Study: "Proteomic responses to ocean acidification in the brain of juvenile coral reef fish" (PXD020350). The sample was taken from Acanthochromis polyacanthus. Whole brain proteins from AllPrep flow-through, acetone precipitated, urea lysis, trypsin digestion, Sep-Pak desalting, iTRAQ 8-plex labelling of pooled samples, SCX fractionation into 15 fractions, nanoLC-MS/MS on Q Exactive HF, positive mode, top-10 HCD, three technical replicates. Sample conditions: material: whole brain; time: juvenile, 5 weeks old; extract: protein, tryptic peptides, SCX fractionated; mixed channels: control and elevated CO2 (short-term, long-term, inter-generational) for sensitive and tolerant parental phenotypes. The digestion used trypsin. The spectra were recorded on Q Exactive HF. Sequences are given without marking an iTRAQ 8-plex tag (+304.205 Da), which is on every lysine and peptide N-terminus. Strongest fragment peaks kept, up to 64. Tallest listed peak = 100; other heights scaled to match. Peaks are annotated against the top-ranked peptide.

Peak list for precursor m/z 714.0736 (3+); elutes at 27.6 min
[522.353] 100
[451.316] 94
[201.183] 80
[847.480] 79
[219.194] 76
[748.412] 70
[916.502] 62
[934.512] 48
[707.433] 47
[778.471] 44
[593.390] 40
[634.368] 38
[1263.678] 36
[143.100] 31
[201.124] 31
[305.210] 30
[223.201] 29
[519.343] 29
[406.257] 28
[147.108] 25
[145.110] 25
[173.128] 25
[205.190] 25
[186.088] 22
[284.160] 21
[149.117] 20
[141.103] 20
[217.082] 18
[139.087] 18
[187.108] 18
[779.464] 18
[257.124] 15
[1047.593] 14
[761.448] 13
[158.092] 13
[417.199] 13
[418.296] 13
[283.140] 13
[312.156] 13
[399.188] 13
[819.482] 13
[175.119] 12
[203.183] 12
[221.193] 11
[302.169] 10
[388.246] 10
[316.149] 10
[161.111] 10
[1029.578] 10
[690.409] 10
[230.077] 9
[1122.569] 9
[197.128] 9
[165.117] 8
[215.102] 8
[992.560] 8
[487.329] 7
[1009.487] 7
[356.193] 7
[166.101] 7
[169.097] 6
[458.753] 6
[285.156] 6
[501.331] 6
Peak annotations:
451.316,y1 +K
522.353,y2 +A
593.390,y3 +A
707.433,y4 +N
778.471,y5 +A
992.560,y7 +DV
406.257,b1 +T
519.343,b2 +I
634.368,b3 +D
748.412,b4 +N
847.480,b5 +V
934.512,b6 +S
1047.593,b7 +L
1263.678,b9 +TD
690.409,y4-NH3
761.448,y5-NH3
501.331,b2-H2O
916.502,b6-H2O
1029.578,b7-H2O
819.482,a5
158.092,int(AN-CO)
169.097,int(VS-H2O)
173.128,int(SL-CO)
186.088,int(AN)
187.108,int(VS)
201.124,int(SL)
215.102,int(DV)
217.082,int(TD)
230.077,int(DN)
257.124,int(ANA)
284.160,int(SLT-H2O)
285.156,int(VAN)
302.169,int(SLT)
316.149,int(TDV)
356.193,int(VANA)
417.199,int(SLTD)
305.210,cleaved tag
Peptide call: TIDNVSLTDVANAAK, probability 99%
Modifications: only the fixed ones; Formula: C78[13C]14H158N24[15N]2O31; Precursor mass error: -0.3 ppm; Backbone bonds with an ion: 14 of 14; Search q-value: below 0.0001; Protein: Ubiquinol-cytochrome c reductase core protein 2b (A0A3Q1GZ43); Residues: 409-423; Species: Acanthochromis polyacanthus; Precursor neutral mass: 2139.199 Da